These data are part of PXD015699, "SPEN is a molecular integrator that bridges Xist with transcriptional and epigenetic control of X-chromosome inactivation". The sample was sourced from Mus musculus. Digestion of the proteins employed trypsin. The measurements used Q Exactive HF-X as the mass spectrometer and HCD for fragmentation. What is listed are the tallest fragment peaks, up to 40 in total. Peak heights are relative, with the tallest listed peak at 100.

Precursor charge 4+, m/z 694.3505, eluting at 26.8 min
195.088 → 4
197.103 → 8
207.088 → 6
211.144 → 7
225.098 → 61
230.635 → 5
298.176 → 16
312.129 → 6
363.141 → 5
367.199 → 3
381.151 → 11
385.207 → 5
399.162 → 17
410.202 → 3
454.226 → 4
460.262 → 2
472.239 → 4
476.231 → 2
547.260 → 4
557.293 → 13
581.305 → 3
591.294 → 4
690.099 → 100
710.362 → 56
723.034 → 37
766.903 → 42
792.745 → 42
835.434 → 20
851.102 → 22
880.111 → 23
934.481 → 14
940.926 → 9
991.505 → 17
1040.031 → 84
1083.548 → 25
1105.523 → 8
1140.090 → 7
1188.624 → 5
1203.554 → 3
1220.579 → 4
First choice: HSSSPLSPGGPTHLAKPTATSSSERER - very high
PTMs: none | Elemental formula: C115H188N38O42 | Explained intensity: 83% | Bonds covered: 14 of 26 | Protein match: Nuclear receptor corepressor 2 (Ncor2, Q9WU42) | Organism: Mus musculus | Measured neutral mass: 2773.373 Da | Order not fixed by the main ion series: H1-S2, P11-T12, A15-K16, P17-A19, T20-E24, R25-R27
Peak identities:
- 207.088: b2-H2O+
- 211.144: internal PL
- 225.098: b2+
- 230.635: y3++
- 298.176: internal SPL
- 312.129: b3+
- 381.151: b4-H2O+
- 385.207: internal SSPL
- 399.162: b4+
- 410.202: internal PGGPT
- 460.262: y3+
- 476.231: y8++
- 547.260: internal PGGPTH
- 557.293: y15+++
- 591.294: b6-H2O+
- 690.099: precursor-NH3++++
- 710.362: y13++
- 766.903: y14++
- 792.745: y23+++
- 835.434: y15++
- 934.481: y17++
- 991.505: y19++
- 1040.031: y20++
- 1083.548: y21++
- 1105.523: b12+
- 1140.090: y22++
- 1188.624: y23++
- 1203.554: y11-NH3+
- 1220.579: y11+